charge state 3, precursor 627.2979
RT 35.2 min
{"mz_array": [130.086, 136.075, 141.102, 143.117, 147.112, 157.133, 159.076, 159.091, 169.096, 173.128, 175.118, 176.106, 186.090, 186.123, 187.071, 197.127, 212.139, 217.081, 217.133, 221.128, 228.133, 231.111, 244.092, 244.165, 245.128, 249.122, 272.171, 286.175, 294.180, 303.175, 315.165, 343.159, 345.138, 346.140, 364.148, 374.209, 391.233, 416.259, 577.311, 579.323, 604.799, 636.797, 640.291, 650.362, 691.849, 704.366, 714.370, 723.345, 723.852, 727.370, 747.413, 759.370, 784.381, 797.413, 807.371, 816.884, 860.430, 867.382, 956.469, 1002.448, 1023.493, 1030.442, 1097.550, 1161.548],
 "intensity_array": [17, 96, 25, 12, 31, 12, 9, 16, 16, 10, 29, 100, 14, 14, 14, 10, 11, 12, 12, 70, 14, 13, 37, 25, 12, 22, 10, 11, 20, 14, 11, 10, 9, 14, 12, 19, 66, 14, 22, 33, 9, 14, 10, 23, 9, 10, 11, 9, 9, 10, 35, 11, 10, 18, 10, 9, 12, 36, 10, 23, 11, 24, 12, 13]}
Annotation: 221.13 a(2), 391.23 y(3), 244.09 DAG internal, 867.38 b(15)++, 147.11 y(1), 577.31 y(4), 249.12 b(2), 294.18 y(2), 374.21 y(3)-NH3, 130.09 y(1)-NH3, 159.09 imm W, 346.14 b(3)-H2O, 636.80 y(10)-NH3++, 228.13 AGV internal, 231.11 b(2)-H2O, 1161.55 y(9), 1097.55 y(9)-CH4SO, 364.15 b(3), 714.37 y(5), 807.37 y(14)-H2O++, 343.16 DAGV internal, 723.85 y(12)++ isotope, 723.35 y(12)++, 345.14 TDAG internal
Proposed peptide: FTDAGVQGDM[Oxidation]KHWPFK (very strong, 99%)
PTMs: oxidation on M10; Elemental formula: C86H122N22O24S; Precursor mass error: -0.2 ppm; Matched intensity: 40%; Bonds covered: 9 of 15; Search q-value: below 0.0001; Protein: Protein heat shock protein Hsp70 (HSP70A, B7FQ84); Protein's organism: Phaeodactylum tricornutum; Observed mass: 1878.872 Da

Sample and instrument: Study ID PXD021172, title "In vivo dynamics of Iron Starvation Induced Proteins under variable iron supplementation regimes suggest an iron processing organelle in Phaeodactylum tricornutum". Sample species: Phaeodactylum tricornutum. enzyme=trypsin. Run on Q Exactive Plus.